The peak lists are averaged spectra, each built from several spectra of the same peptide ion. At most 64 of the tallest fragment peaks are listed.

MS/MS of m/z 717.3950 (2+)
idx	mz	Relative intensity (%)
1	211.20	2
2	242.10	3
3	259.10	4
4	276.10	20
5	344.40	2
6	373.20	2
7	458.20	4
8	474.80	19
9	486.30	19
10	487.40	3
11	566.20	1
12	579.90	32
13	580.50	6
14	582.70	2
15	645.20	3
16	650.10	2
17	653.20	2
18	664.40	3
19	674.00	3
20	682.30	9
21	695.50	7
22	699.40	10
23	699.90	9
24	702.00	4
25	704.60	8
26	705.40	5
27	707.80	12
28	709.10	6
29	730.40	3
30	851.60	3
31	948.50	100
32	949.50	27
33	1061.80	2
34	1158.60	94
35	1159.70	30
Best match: FQPIPFPPLSYK - strong, 90%
Modifications: none
Monoisotopic mass: 1432.7755 Da
Matched intensity: 78%
Bond coverage: 5 of 11
Annotation:
- y7, 851.60
- y8, 948.50
- y8²⁺, 474.80
- y10, 1158.60
- y10²⁺, 579.90
- b2, 276.10
- b3, 373.20
- b4, 486.30
- b6, 730.40
- b2-NH3, 259.10
- a4, 458.20
- b4+i, 487.40
- y8+i, 949.50
- y10+i, 1159.70

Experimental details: The analysed material came from Schizosaccharomyces pombe. Which fragmentation method? CID. Fragment masses are of low resolution, good to about 0.5 m/z.